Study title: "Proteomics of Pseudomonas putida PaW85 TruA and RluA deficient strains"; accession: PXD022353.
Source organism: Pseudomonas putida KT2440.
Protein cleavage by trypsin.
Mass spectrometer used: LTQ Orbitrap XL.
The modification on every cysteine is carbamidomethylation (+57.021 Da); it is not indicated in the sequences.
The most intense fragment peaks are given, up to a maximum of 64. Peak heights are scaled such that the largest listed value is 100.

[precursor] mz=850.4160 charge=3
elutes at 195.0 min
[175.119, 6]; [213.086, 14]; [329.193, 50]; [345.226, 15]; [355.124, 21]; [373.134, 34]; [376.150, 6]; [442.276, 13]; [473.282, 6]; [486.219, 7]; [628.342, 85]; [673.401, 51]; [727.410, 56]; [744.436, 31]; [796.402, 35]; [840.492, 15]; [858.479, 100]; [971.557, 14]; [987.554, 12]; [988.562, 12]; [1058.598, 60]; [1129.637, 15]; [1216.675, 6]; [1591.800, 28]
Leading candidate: DSTSIEEPVPDYSASLNASLQGLR
Certainty: 90%
Competing matches: -
Mods: none
Chemical formula: C108H173N29O42
Backbone bonds with an ion: 11 of 23
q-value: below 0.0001
Protein match: Glutamyl-tRNA(Gln) amidotransferase subunit A (gatA, Q88PB9)
Organism: Pseudomonas putida
Stretches of unproven order: D1-V9, P10-Y12, S19-L20, G22-L23
Marked peaks:
175.119: y1
213.086: int(PD)
345.226: y3
373.134: b4-H2O
376.150: int(PDY)
473.282: y4
486.219: b5-H2O
673.401: y6
727.410: y7-NH3
744.436: y7
796.402: y15 2+
858.479: y8
971.557: y9
1058.598: y10
1129.637: y11
1216.675: y12
1591.800: y15